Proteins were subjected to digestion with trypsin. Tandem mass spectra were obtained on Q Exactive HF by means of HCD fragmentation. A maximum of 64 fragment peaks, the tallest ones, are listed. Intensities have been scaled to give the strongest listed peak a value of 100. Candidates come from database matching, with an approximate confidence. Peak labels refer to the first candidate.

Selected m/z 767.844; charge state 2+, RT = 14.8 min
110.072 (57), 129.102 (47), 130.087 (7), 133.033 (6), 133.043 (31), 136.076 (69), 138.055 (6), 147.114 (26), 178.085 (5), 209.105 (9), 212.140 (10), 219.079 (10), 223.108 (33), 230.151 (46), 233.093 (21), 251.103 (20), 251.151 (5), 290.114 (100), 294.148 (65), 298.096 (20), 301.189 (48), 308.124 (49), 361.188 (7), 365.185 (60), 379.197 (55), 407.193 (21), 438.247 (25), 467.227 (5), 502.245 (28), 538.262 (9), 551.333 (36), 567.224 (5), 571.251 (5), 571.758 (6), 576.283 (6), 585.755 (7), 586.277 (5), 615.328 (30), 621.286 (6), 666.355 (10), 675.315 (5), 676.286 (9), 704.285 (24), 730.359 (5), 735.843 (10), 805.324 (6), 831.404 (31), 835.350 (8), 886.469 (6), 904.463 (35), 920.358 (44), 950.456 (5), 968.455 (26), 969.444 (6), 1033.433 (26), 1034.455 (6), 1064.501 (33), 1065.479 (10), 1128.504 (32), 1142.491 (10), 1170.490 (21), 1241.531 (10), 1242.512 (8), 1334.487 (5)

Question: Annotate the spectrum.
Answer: 110.072 [Imm-H], 129.102 [y1-H2O], 130.087 [y1-NH3], 133.043 [Imm-C(cam)], 136.076 [Imm-Y], 147.114 [y1], 209.105 [internal-HA], 219.079 [internal-AM(ox)], 223.108 [a2], 230.151 [y2-CH4SO], 233.093 [b2-H2O], 251.103 [b2], 251.151 [internal-LH], 290.114 [b3-H2O], 294.148 [y2], 298.096 [internal-C(cam)H], 301.189 [y3-CH4SO], 308.124 [b3], 365.185 [y3], 379.197 [a4], 407.193 [b4], 438.247 [y4-CH4SO], 467.227 [internal-HTDL], 502.245 [y4], 551.333 [y5-CH4SO], 567.224 [b5], 585.755 [b10 2+], 615.328 [y5], 666.355 [y6-CH4SO], 676.286 [a6], 704.285 [b6], 730.359 [y6], 735.843 [parent-CH4SO 2+], 805.324 [b7], 831.404 [y7], 904.463 [y8-CH4SO], 920.358 [b8], 950.456 [y8-H2O], 968.455 [y8], 1033.433 [b9], 1064.501 [y9-CH4SO], 1128.504 [y9], 1170.490 [b10], 1241.531 [b11]

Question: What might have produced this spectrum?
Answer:
1. YSGVC(cam)HTDLHAM(ox)K (0.99)

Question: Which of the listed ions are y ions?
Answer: y1, y2, y3, y4, y5, y6, y7, y8 and y9.

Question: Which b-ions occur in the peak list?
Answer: b2, b3, b4, b5, b6, b7, b8, b9, b10 and b11.